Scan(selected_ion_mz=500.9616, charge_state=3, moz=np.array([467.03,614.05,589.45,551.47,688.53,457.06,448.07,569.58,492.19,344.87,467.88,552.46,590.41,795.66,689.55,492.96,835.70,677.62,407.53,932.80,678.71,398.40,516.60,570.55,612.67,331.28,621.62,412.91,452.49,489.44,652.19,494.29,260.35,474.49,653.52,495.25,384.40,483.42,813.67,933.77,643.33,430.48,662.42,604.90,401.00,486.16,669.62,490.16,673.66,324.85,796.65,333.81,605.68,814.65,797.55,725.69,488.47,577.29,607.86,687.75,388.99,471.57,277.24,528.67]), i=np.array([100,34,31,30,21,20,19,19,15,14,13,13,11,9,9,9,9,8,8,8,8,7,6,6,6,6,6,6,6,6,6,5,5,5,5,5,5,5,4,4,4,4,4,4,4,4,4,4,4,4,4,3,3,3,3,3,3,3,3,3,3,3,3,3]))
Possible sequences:
  EKLVVPFVDVDIK [secure, 99%]
Modified residues: none
Molecular formula: C71H117N15O20
Share of listed intensity explained: 59%
Bonds covered: 7 of 12
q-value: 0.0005
Neutral mass: 1499.863 Da
Labelled peaks:
260.35,y2
344.87,y6^2
407.53,b7^2
448.07,b8-18^2
457.06,b8^2
467.03,y8^2
474.49,y4
516.60,y9^2
551.47,b5-18
569.58,b5
570.55,b5 13C
589.45,y5
590.41,y5 13C
621.62,b11^2
677.62,y12-18^2
688.53,y6
689.55,y6 13C
795.66,b7-18
813.67,b7
835.70,y7
932.80,y8
933.77,y8 13C

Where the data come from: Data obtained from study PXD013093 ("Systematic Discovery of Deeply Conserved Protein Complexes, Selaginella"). Sample source (organism): Selaginella moellendorffii. Enzyme used for proteolysis: trypsin. Which instrument? Orbitrap Fusion Lumos. The fragment scans are low resolution (about ±0.5 m/z).